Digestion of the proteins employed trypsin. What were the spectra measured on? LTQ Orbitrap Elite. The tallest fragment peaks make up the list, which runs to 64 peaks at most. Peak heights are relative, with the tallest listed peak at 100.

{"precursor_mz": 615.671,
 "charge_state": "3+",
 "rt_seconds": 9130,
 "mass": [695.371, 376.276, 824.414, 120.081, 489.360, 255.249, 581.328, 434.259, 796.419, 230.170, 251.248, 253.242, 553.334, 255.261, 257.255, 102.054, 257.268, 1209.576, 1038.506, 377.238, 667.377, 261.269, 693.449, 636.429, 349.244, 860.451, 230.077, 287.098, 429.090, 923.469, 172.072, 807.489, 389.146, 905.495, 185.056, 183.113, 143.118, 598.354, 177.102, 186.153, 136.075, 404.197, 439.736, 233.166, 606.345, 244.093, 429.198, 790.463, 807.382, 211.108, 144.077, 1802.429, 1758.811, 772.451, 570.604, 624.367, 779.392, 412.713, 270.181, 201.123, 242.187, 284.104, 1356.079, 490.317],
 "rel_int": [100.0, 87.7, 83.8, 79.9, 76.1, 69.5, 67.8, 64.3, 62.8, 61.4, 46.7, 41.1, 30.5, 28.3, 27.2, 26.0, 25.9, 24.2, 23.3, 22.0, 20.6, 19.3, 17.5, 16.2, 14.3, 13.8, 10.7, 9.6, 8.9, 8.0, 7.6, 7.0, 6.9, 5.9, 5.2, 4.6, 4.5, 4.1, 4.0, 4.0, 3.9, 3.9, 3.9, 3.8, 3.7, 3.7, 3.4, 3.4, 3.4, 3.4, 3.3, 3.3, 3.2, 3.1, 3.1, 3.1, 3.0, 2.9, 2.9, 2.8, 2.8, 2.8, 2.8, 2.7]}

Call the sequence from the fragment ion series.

The precursor, m/z 615.671 with charge state 3+, has neutral mass 1843.991 Da.

y series, read from the C-terminus, starting from water plus a proton (19.018):
y1 376.276: +357.258 = K(+229.16)
y2 489.360: +113.084 = L/I
y3 636.429: +147.069 = F
y4 693.449: +57.020 = G
y5 807.489: +114.040 = N
From the final y ion to the whole peptide (MH+): 1037.51 = an unassigned stretch

b series, read from the N-terminus, beginning at a proton (1.007):
b1 377.238: +376.231 = F with the terminal +229.16
b2 434.259: +57.021 = G
b3 581.328: +147.069 = F
b4 695.371: +114.043 = N
b5 824.414: +129.043 = E
b7 1038.506: +214.092 = a gap (could be D + V, in either order)
b9 1209.576: +171.070 = a gap (could be G + N, in either order)
The whole peptide (MH+ - H2O) lies 617.41 above the last b ion, matching an unassigned stretch

Reading, N- to C-terminus: [TMT6plex]-FGFNE<214.092>NGFLK[TMT6plex] (unresolved stretches are given as masses). Any L could be I.

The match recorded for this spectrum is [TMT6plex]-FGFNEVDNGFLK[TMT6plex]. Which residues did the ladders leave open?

VD accounts for the 214.092 gap (calc. 214.095).
The peptide's calculated mass is 1843.987 Da.

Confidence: secure
Fragment annotation: imm(E) at 102.054, imm(F) at 120.081, NG-CO internal at 144.077, NG internal at 172.072, DN internal at 230.077, cleaved tag at 230.170, NE internal at 244.093, DNG internal at 287.098, a1 at 349.244, y1 at 376.276, b1 at 377.238, b2 at 434.259, y2 at 489.360, a3 at 553.334, b3 at 581.328, y3 at 636.429, a4 at 667.377, y4 at 693.449, b4 at 695.371, y5-NH3 at 790.463, a5 at 796.419, b5-NH3 at 807.382, y5 at 807.489, b5 at 824.414, y6-NH3 at 905.495, b7 at 1038.506, b9 at 1209.576